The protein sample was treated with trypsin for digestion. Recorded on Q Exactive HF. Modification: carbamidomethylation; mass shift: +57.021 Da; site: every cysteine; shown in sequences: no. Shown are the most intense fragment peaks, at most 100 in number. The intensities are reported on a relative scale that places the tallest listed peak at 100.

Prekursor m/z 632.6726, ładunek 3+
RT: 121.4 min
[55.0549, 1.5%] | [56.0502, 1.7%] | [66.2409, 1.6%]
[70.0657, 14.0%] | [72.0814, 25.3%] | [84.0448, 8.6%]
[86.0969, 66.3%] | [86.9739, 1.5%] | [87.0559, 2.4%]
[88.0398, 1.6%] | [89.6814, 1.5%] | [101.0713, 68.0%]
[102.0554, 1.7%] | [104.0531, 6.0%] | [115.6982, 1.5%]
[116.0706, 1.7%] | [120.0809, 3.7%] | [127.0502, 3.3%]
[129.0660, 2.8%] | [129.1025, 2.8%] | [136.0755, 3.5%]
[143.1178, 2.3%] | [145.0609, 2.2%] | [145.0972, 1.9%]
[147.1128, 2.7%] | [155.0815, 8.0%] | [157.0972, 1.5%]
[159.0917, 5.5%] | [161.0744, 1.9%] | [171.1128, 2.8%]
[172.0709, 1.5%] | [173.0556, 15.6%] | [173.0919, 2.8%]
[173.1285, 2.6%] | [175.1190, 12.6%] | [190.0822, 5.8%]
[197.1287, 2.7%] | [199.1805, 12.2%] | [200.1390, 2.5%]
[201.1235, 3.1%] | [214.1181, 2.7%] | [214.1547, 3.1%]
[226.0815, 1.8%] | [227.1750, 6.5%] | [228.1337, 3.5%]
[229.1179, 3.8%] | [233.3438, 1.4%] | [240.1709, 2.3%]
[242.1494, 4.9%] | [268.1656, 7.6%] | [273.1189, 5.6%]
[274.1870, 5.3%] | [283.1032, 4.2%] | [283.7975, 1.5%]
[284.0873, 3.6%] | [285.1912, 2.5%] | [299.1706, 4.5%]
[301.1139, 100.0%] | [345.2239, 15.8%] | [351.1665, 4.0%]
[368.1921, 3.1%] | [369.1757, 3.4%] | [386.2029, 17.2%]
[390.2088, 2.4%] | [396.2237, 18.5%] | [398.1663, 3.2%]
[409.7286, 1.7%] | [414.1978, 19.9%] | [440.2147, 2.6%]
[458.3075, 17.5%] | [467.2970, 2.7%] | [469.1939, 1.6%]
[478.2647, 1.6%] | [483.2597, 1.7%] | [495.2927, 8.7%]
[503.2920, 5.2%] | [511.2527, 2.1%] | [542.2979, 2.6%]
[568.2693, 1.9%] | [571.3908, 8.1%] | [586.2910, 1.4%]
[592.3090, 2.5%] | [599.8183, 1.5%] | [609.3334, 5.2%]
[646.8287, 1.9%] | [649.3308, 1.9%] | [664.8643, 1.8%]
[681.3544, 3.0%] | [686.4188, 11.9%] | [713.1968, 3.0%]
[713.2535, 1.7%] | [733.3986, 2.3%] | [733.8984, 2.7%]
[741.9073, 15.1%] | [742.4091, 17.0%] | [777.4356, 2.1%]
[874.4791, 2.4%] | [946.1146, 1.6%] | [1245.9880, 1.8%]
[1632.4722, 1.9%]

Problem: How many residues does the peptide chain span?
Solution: Number of residues: 18.

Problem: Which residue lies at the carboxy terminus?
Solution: R (arginine).

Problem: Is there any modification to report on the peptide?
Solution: No, none to report.

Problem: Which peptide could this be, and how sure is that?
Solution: GDQIPGLQVNGMDILAVR - 0.99

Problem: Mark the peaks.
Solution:
immonium P 70.0657
immonium V 72.0814
immonium Q-NH3 84.0448
immonium L/I 86.0969
immonium N 87.0559
immonium D 88.0398
immonium Q 101.0713
immonium M 104.0531
int GL-CO 143.1178
a2 145.0609
int PG 155.0815
int GL 171.1128
int NG 172.0709
b2 173.0556
y1 175.1190
int IL-CO 199.1805
int QV-CO 200.1390
int DI-CO 201.1235
int VN 214.1181
int QI-CO 214.1547
int IL 227.1750
int QV 228.1337
int DI 229.1179
int QI 242.1494
int IPG 268.1656
a3 273.1189
y2 274.1870
b3-H2O 283.1032
b3-NH3 284.0873
int GLQ 299.1706
b3 301.1139
y3 345.2239
a4 386.2029
int QIPG 396.2237
b4 414.1978
y4 458.3075
int PGLQV 495.2927
b5 511.2527
b6 568.2693
y5 571.3908
y11-NH3++ 599.8183
int PGLQVN 609.3334
y12++ 664.8643
b7 681.3544
y6 686.4188
y14-NH3++ 733.3986
y14-NH3++ iso1 733.8984
y14++ 741.9073
y14++ iso1 742.4091
y8 874.4791

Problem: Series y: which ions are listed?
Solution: y1, y2, y3, y4, y5, y6, y8, y12 and y14.